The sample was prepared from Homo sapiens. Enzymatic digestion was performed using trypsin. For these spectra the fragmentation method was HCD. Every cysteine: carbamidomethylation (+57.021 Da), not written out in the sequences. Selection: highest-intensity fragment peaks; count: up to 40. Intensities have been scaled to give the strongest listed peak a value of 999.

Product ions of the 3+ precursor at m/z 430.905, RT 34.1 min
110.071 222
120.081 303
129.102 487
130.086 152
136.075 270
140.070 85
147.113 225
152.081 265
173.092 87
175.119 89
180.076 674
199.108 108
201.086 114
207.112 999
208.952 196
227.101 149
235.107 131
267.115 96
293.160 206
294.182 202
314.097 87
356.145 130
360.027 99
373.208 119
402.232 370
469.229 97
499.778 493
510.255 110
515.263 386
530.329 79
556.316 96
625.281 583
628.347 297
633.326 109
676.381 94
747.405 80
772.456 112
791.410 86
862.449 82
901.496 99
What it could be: {"(+42.01)-HIPEELKPTGK": "high"}
Modifications: acetylation on the N-terminus | Calculated monoisotopic mass: 1289.6980 Da | Matched intensity: 43% | Order not shown by the fragments: E5-L6, P8-G10
Fragment matches: 147.11 y(1); 402.23 y(4); 530.33 y(5); 772.46 y(7); 901.50 y(8); 499.78 y(9)^2; 556.32 y(10)^2; 180.08 b(1); 293.16 b(2); 129.10 y(1)-H2O; 130.09 y(1)-NH3; 152.08 a(1); 356.15 int PEE; 469.23 int IPEE; 110.07 Imm-H